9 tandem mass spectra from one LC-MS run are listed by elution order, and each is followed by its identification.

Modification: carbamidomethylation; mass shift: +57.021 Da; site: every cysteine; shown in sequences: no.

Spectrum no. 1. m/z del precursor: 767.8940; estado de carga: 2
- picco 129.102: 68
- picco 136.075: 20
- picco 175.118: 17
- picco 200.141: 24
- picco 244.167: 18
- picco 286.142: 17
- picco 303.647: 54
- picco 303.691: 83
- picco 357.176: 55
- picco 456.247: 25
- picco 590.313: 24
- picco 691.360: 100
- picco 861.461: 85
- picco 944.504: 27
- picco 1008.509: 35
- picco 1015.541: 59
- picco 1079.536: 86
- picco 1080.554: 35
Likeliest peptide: ADIGVAM(ox)GITGTDVAK - 90%
Mods: oxidation on M7 | Monoisotopic mass: 1533.7709 Da | Share of listed intensity explained: 71% | From protein: Cation-transporting P-type ATPase (IGS65_000915, A0AAX1K2Q8)
Assignments:
129.102: y1-H2O
200.141: y2-H2O
357.176: b4
456.247: b5
590.313: y6
691.360: y7
861.461: y9
944.504: y10-CH4SO
1008.509: y10
1015.541: y11-CH4SO
1079.536: y11

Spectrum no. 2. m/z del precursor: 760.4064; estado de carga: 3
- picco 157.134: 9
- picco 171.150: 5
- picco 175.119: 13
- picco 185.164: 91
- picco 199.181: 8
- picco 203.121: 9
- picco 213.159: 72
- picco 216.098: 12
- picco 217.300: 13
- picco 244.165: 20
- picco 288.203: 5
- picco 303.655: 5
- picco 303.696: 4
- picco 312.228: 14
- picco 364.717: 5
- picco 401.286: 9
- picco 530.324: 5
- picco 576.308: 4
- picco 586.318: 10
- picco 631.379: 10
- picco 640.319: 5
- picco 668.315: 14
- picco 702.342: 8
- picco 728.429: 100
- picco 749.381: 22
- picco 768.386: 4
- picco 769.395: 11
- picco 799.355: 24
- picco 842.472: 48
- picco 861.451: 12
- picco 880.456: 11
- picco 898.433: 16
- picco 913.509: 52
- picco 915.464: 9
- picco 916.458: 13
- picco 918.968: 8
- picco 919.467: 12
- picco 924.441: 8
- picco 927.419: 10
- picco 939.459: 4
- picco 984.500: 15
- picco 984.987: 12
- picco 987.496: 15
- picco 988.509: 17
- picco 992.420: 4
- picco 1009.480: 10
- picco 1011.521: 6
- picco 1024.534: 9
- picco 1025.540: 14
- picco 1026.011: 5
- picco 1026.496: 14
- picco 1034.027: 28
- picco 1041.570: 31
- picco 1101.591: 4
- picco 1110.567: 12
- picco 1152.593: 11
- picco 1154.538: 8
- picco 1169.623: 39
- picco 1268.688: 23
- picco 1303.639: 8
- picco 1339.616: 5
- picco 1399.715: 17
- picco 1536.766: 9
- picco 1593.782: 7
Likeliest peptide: IVVMDKGHMVQQANPTELLR - 99%
Mods: none | Monoisotopic mass: 2278.1926 Da | Share of listed intensity explained: 66% | From protein: Quaternary amine transport ATP-binding protein (IGS65_007385, A0AAX1K1G4)
Assignments:
175.119: y1
185.164: a2
213.159: b2
288.203: y2
312.228: b3
364.717: y6^2
401.286: y3
530.324: y4
576.308: y10-H2O^2
631.379: y5
728.429: y6
842.472: y7
861.451: y15^2
880.456: b8
913.509: y8
918.968: y16^2
919.467: y16^2 13C
984.500: y17^2
987.496: b18-H2O^2
1011.521: b9
1024.534: y9-NH3
1034.027: y18^2
1041.570: y9
1110.567: b10
1152.593: y10-NH3
1169.623: y10
1268.688: y11
1399.715: y12
1536.766: y13

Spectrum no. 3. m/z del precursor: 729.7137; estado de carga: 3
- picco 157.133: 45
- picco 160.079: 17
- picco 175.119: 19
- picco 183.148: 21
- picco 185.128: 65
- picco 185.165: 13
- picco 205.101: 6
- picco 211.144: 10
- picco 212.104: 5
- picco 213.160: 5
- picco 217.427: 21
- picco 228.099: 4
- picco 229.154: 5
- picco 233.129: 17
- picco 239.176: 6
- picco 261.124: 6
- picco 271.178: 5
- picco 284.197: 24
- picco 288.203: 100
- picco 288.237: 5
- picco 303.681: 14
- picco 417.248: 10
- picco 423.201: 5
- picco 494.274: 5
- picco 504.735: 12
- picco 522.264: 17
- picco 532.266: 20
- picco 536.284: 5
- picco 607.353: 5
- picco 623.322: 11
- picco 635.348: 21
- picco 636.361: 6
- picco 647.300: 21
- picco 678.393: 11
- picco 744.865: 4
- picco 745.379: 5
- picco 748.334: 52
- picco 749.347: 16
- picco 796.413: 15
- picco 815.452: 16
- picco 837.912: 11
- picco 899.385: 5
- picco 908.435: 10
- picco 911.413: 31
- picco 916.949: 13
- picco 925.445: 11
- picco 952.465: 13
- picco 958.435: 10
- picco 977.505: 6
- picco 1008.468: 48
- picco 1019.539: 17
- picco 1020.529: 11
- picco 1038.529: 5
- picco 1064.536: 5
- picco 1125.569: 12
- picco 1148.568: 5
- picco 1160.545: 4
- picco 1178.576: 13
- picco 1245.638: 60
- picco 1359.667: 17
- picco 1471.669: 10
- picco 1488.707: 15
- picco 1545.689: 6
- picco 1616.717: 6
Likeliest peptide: ALVAGTSVENPEGFHFKDLR - 99%
Mods: none | Monoisotopic mass: 2186.1120 Da | Share of listed intensity explained: 46% | From protein: 2-isopropylmalate synthase (leuA, A0AAX1K392)
Assignments:
157.133: a2
175.119: y1
185.128: b2
185.165: int(LV-CO)
212.104: int(NP)
213.160: int(LV)
271.178: y2-NH3
284.197: b3
288.203: y2
623.322: y10^2
678.393: y5
744.865: y12^2
815.452: y6
837.912: y14^2
908.435: y16-NH3^2
916.949: y16^2
952.465: y17^2
1019.539: y8
1245.638: y10
1359.667: y11

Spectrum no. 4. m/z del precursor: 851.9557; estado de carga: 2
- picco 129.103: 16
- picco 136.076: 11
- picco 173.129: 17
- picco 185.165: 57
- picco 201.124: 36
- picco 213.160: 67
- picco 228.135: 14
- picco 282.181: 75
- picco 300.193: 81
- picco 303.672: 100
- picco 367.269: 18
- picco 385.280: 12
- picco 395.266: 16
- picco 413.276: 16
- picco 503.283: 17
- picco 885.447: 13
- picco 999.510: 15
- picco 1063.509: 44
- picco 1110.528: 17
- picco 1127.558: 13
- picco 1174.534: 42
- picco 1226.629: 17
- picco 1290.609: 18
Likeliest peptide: IVSLVQNGEM(ox)INELK - 90%
Mods: oxidation on M10 | Monoisotopic mass: 1701.8971 Da | Share of listed intensity explained: 72% | From protein: Transporter substrate-binding domain-containing protein (IGS65_004050, A0AAX1K4K2)
Assignments:
129.103: y1-H2O
173.129: int(SL-CO)
185.165: a2
201.124: int(SL)
213.160: b2
228.135: int(VQ)
282.181: b3-H2O
300.193: b3
385.280: a4
395.266: b4-H2O
413.276: b4
503.283: y4
999.510: y9-CH4SO
1063.509: y9
1174.534: y10-NH3

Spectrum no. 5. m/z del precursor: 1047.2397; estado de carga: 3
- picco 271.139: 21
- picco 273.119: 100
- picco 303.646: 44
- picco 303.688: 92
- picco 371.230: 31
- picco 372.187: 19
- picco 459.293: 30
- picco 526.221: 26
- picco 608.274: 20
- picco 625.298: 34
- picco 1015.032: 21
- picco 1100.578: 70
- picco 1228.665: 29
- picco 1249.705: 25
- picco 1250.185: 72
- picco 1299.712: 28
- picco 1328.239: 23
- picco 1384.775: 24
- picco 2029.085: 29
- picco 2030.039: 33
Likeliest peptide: SGQVNGVVLEKPIAEGYVAKNDDLAIAQIK - 90%
Mods: none | Monoisotopic mass: 3138.6925 Da | Share of listed intensity explained: 63% | From protein: Transporter substrate-binding domain-containing protein (IGS65_004050, A0AAX1K4K2)
Assignments:
271.139: int(VNG)
273.119: b3
371.230: y3-NH3
372.187: b4
459.293: y4
526.221: b6-NH3
625.298: b7-NH3
1015.032: y19^2
1100.578: y10
1228.665: y11
1249.705: y23^2
1299.712: y12
1384.775: y26^2
2029.085: y19

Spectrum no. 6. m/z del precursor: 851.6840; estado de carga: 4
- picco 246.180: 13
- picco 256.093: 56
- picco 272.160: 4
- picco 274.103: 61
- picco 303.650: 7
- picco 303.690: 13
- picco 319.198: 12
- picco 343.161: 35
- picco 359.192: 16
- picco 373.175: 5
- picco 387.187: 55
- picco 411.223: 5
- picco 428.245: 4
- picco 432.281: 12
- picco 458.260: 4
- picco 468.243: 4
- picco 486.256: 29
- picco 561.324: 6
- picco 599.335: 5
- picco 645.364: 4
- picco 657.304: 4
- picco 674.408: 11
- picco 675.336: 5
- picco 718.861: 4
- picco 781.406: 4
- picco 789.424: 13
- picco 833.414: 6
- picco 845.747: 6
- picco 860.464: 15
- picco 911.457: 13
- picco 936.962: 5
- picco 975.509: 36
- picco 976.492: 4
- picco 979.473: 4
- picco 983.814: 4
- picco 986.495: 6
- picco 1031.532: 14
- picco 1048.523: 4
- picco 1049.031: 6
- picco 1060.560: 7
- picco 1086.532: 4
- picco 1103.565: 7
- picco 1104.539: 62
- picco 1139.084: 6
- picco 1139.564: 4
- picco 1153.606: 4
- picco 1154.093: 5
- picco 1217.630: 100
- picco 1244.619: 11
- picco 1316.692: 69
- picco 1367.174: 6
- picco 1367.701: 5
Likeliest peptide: INDLTDPNMLAHLLKYDSTQGRFDGNVEVK - 90%
Mods: none | Monoisotopic mass: 3402.6878 Da | Share of listed intensity explained: 12% | From protein: Glyceraldehyde-3-phosphate dehydrogenase (gapC, Q8DVV3)
Assignments:
246.180: y2
343.161: b3
645.364: y6
675.336: y12^2
718.861: y13^2
781.406: b14^2
911.457: y24^3
1086.532: b29^3
1103.565: y19^2
1139.084: y20^2

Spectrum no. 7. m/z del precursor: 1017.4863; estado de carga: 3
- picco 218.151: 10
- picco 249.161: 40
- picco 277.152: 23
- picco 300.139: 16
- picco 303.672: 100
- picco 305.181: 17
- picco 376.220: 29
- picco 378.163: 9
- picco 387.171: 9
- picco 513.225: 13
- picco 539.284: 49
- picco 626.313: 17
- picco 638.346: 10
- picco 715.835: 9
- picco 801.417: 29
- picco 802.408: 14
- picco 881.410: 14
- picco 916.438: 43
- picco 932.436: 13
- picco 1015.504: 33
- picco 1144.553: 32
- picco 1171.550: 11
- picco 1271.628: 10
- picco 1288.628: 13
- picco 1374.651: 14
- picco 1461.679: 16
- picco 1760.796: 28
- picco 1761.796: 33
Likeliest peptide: IYEPASGAELGSVPAM(ox)STEEVDYVYASAK - 90%
Mods: oxidation on M16 | Monoisotopic mass: 3049.4114 Da | Share of listed intensity explained: 54% | From protein: NADP-dependent glyceraldehyde-3-phosphate dehydrogenase (gapN, Q59931)
Assignments:
218.151: y2
249.161: a2
277.152: b2
305.181: y3
376.220: y4
378.163: int(VDY)
539.284: y5
638.346: y6
801.417: y7
916.438: y8
1015.504: y9
1144.553: y10
1374.651: y12
1461.679: y13

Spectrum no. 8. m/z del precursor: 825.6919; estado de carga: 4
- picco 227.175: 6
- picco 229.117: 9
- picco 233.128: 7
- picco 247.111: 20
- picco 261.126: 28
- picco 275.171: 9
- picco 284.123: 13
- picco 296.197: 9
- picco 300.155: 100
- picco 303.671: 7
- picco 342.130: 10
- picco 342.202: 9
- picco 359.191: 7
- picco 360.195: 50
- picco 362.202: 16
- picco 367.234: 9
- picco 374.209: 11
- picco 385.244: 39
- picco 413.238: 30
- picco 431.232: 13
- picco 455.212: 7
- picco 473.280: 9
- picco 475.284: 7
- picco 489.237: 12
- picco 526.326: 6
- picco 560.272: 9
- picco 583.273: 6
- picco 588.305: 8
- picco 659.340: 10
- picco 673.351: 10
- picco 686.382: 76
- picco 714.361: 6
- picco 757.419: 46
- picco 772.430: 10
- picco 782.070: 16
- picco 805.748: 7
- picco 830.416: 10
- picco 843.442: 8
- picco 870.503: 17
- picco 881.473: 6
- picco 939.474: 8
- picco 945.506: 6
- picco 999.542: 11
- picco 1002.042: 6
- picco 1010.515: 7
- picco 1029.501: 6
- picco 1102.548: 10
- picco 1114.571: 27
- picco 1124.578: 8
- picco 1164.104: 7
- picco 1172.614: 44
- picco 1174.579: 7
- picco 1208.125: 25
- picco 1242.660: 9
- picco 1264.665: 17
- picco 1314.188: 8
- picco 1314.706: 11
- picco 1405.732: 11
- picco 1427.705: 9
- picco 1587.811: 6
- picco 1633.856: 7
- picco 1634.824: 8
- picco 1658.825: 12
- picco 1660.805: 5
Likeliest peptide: LADIIM(ox)VLAPDEIQKDIYKDEIAPNLSAGK - 99%
Mods: oxidation on M6 | Monoisotopic mass: 3298.7370 Da | Share of listed intensity explained: 81% | From protein: Ketol-acid reductoisomerase (NADP(+)) (ilvC, Q8DW43)
Assignments:
227.175: int(II)
229.117: int(DI)
247.111: int(M(ox)V)
261.126: int(IM(ox))
275.171: y3
284.123: int(APD)
300.155: b3
342.130: int(PDE)
342.202: int(DII)
360.195: int(IM(ox)V)
362.202: y4
374.209: int(IIM(ox))
385.244: a4
413.238: b4
431.232: int(M(ox)VLA)
455.212: int(PDEI)
473.280: int(IIM(ox)V)
475.284: y5
489.237: int(DIIM(ox))
526.326: b5
583.273: int(PDEIQ)
673.351: b6
686.382: y7
757.419: y8
772.430: b7
782.070: y21^3
805.748: y22^3
843.442: y23^3
870.503: y9
881.473: y16^2
945.506: y17^2
999.542: y10
1002.042: y18^2
1114.571: y11
1164.104: y21-NH3^2
1172.614: y21^2
1208.125: y22^2
1242.660: y12
1264.665: y23^2
1314.188: y24^2
1405.732: y13
1633.856: y15

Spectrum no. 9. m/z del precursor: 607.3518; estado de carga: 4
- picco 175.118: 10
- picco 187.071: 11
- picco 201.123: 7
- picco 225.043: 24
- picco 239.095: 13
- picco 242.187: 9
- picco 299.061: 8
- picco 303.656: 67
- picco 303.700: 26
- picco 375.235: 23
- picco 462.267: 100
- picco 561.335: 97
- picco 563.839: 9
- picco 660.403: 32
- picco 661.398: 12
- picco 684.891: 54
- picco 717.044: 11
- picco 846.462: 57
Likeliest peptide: IKEIKDSINIVDVIGEVVSLSR - 90%
Mods: none | Monoisotopic mass: 2425.3792 Da | Share of listed intensity explained: 70% | From protein: DNA primase (dnaG, A0AAX1K651)
Assignments:
175.118: y1
187.071: int(GE)
201.123: int(SI)
242.187: b2
375.235: y3
462.267: y4
561.335: y5
660.403: y6
684.891: b12^2
846.462: y8

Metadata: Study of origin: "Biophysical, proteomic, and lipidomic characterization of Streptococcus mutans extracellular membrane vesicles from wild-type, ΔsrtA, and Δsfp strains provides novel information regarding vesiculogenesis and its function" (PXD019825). The sample material stems from Streptococcus mutans serotype C. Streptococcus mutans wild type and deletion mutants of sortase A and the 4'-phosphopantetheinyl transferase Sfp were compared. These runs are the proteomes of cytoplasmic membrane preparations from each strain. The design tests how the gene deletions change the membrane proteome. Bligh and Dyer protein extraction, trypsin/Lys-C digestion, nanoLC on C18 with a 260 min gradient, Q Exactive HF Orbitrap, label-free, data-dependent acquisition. Conditions of this sample: material: cytoplasmic membrane; medium: Terleckyj defined medium; genotype: wild type. Enzymatic digestion was performed using trypsin. The instrument was Q Exactive HF.